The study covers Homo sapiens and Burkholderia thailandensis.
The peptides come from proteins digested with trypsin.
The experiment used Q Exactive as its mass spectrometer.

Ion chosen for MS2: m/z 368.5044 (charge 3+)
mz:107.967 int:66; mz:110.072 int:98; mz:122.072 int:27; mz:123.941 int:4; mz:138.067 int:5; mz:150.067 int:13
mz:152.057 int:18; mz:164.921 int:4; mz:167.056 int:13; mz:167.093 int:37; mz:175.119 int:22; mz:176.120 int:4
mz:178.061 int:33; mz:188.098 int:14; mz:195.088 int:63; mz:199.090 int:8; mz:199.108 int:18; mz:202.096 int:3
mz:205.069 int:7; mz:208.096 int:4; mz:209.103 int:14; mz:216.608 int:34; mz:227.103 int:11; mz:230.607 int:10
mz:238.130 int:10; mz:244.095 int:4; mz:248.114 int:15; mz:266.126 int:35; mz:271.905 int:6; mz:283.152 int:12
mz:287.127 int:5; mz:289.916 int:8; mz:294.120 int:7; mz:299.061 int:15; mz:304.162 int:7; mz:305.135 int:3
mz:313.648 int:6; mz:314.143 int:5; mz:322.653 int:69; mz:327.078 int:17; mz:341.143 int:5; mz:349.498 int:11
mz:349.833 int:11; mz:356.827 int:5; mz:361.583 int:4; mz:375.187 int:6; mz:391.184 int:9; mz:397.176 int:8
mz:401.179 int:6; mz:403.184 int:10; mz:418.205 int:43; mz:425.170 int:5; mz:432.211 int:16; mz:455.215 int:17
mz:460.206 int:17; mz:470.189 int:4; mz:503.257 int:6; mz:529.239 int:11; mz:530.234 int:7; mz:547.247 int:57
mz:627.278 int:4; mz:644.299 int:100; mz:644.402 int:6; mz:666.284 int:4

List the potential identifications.
GHAGHPENER, 99%

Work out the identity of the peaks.
110.072 imm. H | 167.093 a2 | 175.119 y1 | 176.120 y1 isotope | 195.088 b2 | 199.108 int. PE-28 | 209.103 int. HA | 227.103 int. PE | 230.607 b5^2 | 238.130 a3 | 244.095 int. EN | 248.114 b3-18 | 266.126 b3 | 304.162 y2 | 305.135 b4-18 | 313.648 y5-18^2 | 314.143 y5-17^2 | 322.653 y5^2 | 349.498 y9^3 | 349.833 y9^3 isotope | 391.184 y6^2 | 401.179 y3-17 | 403.184 int. HAGH | 418.205 y3 | 432.211 a5 | 455.215 y8^2 | 460.206 b5 | 470.189 int. PENE | 529.239 y4-18 | 547.247 y4 | 627.278 y5-17 | 644.299 y5